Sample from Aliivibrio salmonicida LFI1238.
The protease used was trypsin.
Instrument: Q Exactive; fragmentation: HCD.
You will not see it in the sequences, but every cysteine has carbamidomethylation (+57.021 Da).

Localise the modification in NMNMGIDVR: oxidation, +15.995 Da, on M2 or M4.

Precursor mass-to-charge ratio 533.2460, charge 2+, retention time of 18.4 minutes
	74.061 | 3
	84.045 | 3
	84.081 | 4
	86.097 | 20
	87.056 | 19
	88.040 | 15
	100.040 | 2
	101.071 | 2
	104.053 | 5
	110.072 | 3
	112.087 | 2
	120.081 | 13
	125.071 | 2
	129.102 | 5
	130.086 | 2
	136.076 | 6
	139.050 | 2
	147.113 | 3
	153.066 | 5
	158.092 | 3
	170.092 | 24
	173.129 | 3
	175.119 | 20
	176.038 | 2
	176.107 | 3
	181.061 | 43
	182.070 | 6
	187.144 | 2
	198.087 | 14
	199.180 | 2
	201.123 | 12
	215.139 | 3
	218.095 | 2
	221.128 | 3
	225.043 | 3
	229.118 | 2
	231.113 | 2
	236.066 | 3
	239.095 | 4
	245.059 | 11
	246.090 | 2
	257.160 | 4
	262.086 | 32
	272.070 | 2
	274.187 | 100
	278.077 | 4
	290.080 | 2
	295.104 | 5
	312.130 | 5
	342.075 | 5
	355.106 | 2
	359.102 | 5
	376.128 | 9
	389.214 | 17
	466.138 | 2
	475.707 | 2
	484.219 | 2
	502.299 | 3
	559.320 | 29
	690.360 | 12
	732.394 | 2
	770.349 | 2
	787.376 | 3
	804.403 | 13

The peptide is NM[Oxidation]NMGIDVR, with the modification on M2. Ion(s) b2 at 262.086, y6 at 690.360 and y7 at 804.403: match for M2, no match for M4.

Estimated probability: 0.99
Peak assignments:
86.097	Imm-L/I
87.056	a1
88.040	Imm-D
104.053	Imm-M
112.087	Imm-R-NH3
158.092	y1-NH3
175.119	y1
198.087	b2-CH4SO
201.123	int(ID-CO)
218.095	int(NM-CO)
229.118	int(ID)
245.059	b2-NH3
246.090	int(NM)
257.160	y2-NH3
262.086	b2
274.187	y2
312.130	b3-CH4SO
359.102	b3-NH3
376.128	b3
389.214	y3
502.299	y4
559.320	y5
690.360	y6
787.376	y7-NH3
804.403	y7